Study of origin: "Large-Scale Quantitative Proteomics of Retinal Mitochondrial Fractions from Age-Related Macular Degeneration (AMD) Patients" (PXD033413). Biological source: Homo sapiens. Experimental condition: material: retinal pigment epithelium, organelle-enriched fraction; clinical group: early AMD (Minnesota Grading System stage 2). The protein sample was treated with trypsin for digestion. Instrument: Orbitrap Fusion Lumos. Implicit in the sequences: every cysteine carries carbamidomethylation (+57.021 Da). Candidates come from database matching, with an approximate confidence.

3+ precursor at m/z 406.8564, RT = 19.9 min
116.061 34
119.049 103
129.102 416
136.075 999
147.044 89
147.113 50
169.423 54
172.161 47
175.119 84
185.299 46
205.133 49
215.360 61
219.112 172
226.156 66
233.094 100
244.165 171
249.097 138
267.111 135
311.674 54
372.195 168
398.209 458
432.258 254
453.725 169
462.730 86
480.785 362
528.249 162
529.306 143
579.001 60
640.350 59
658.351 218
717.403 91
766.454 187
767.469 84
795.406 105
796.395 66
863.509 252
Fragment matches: y1 +K (147.113), y2 +P (244.165), y4 +ER (529.306), y5 +E (658.351), y6 +H (795.406), y6++ (398.209), y7++ +E (462.730), y8++ +M (528.249), y1-H2O (129.102), y2-H2O (226.156), y7-H2O++ (453.725), internal-EH-H2O (249.097), internal-EH (267.111), imm(Y) (136.075)
Sequence: YMEHEERPK
Assignment confidence: 0.99
PTMs: none
Error: -2.1 ppm
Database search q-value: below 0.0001
Protein's organism: Homo sapiens
Order taken from the database: E6-R7